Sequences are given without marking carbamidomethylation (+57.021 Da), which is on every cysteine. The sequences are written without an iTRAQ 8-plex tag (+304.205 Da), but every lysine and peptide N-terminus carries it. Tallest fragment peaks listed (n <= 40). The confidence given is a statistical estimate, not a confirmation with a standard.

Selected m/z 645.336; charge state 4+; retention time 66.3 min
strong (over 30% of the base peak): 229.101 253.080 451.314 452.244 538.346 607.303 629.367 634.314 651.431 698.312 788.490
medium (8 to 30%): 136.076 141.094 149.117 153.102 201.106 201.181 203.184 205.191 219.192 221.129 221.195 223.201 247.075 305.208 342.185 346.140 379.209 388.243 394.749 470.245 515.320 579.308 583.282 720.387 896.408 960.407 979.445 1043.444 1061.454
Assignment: M(ox)MDFDTFLPMLQHISK
Reliability: 0.90
Also possible: MM(ox)DFDTFLPMLQHISK, 0.10
Mods: oxidation on M1 | Explained intensity: 69% | Backbone bonds with an ion: 11 of 15 | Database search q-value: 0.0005 | Order not fixed by the main ion series: F4-D5, F7-L8, P9-M10, L11-Q12
Marked peaks under the best match: internal-PM-CO = 201.106, internal-PM = 229.101, internal-MD = 247.075, internal-LPM = 342.185, internal-LQH = 379.209, y4++ = 394.749, y1 = 451.314, b1 = 452.244, internal-PMLQ = 470.245, y6++ = 515.320, y2 = 538.346, b2 = 583.282, internal-PMLQH = 607.303, y8++ = 629.367, b3-CH4SO = 634.314, y3 = 651.431, b3 = 698.312, internal-PMLQHI = 720.387, y4 = 788.490, b5-CH4SO = 896.408, b5 = 960.407, b6-H2O = 1043.444, b6 = 1061.454

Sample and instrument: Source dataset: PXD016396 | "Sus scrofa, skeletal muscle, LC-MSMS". In terms of species, the sample is from Sus scrofa domesticus. The sample: run type: fraction series; strain: Duroc x Landrace x Large White crossbred; material: longissimus dorsi skeletal muscle; multiplexed diets: control (1.31% lysine), lysine deficiency (0.83% lysine), lysine rescue, pooled reference; fraction: 10. Digestion enzyme: trypsin. Fragment spectra were generated by HCD and measured on Orbitrap Fusion.